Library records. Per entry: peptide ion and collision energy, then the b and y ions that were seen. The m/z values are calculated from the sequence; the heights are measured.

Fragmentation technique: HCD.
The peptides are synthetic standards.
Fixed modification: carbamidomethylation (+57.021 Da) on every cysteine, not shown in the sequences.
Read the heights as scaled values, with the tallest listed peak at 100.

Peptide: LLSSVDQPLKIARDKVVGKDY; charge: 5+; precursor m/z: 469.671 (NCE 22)
182.081: 8 y1
227.175: 33 b2
291.150: 2 y5++
297.108: 3 y2
314.207: 2 b3
340.684: 1 y6++
401.239: 6 b4
464.605: 2 y12+++
482.225: 5 y4
500.308: 1 b5
502.300: 2 y13+++
534.651: 33 y14+++
555.661: 2 b15+++
575.814: 1 y10++
577.337: 9 y15+++
581.293: 3 y5
588.684: 3 b16+++
615.335: 3 b6
615.679: 82 y16+++
632.356: 5 y11++
633.377: 2 b12++
648.702: 100 y17+++
677.713: 59 y18+++
696.404: 3 y12++
706.723: 22 y19+++
801.472: 7 y14++
865.502: 1 y15++
923.015: 2 y16++

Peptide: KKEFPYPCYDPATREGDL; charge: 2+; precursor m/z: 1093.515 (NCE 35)
132.102: 1 y1
257.197: 11 b2
386.240: 6 b3
533.308: 14 b4
589.294: 2 y5
630.361: 2 b5
690.342: 2 y6
697.306: 7 y12++
761.379: 1 y7
778.838: 1 y13++
793.424: 8 b6
827.364: 1 y14++
858.432: 100 y8
877.422: 1 b14++
890.477: 1 b7
900.898: 2 y15++
970.454: 1 b16++
973.458: 3 y9
1027.967: 2 b17++
1029.467: 2 y17++
1050.508: 1 b8
1136.522: 3 y10
1213.571: 1 b9
1296.552: 2 y11
1328.598: 5 b10
1393.605: 11 y12
1653.721: 1 y14

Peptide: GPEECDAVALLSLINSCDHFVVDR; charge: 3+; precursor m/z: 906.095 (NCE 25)
155.081: 23 b2
175.119: 17 y1
284.124: 35 b3
389.214: 8 y3
413.167: 27 b4
573.197: 12 b5
624.775: 7 y10++
635.351: 9 y5
681.317: 8 y11++
688.224: 15 b6
737.859: 15 y12++
759.261: 9 b7
781.375: 31 y13++
837.917: 33 y14++
858.330: 18 b8
887.437: 33 y7
894.459: 38 y15++
929.978: 100 y16++
979.512: 25 y17++
1015.030: 32 y18++
1042.451: 9 b10
1072.544: 37 y19++
1134.500: 11 y9
1152.559: 53 y20++
1155.535: 8 b11
1217.080: 51 y21++
1248.543: 17 y10
1281.602: 17 y22++